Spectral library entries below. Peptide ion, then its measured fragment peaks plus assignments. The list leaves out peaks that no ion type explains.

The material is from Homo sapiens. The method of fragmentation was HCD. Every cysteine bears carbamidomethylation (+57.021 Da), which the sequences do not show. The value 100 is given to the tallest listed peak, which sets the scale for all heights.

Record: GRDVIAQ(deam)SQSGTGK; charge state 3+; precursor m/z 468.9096
101.0714 43 immonium Q
129.1024 61 y1-H2O
130.0866 23 y1-NH3
147.1129 37 y1
201.0873 17 int. AQ(deam)
204.1344 21 y2
362.2035 28 y4
388.1835 19 y8-H2O++
428.2253 91 b4
449.2357 78 y5
541.3104 100 b5
560.2693 23 y6-NH3
612.3469 93 b6
664.3249 49 y7
741.3892 37 b7
775.3573 18 y8-H2O
776.3423 26 y8-NH3
793.3686 37 y8
864.4054 29 y9
Est. probability: 90%
Alternatives: GRDVIAQSQ(deam)SGTGK (5%)